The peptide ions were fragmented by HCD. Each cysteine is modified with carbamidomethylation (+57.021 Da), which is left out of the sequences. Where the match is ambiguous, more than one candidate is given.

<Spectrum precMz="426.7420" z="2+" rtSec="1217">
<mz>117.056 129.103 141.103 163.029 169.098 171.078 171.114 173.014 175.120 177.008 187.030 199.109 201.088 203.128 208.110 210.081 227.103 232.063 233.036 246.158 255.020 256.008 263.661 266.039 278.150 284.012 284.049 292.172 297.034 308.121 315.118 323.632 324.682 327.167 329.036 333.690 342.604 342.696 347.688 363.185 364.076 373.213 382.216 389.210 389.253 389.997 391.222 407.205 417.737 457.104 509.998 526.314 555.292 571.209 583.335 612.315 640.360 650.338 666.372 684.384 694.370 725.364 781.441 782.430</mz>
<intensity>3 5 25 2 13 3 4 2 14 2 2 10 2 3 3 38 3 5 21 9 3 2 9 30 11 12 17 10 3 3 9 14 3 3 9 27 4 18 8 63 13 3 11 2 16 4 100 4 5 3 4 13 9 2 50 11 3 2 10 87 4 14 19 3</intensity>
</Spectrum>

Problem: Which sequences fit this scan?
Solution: APTGHTLR [99%]

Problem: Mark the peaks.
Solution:
141.10  a(2)
169.10  b(2)
171.11  PT-CO internal
175.12  y(1)
199.11  PT internal
263.66  y(4)++
292.17  y(5)++
327.17  b(4)
333.69  y(6)-H2O++
342.70  y(6)++
382.22  y(7)-H2O++
389.25  y(3)
391.22  y(7)++
417.74  prec-H2O++
526.31  y(4)
583.34  y(5)
666.37  y(6)-H2O
684.38  y(6)
781.44  y(7)

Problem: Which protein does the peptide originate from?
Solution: ATPase GET3 (GET3, O43681), residues 168 to 175.

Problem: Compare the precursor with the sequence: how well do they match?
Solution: m/z calculated: 426.7380. Resulting error: +9.5 ppm.

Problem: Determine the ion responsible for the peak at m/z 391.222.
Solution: The peak at m/z 391.222 is the ion y(7)++, which here means the last 7 residues (PTGHTLR), charge 2+.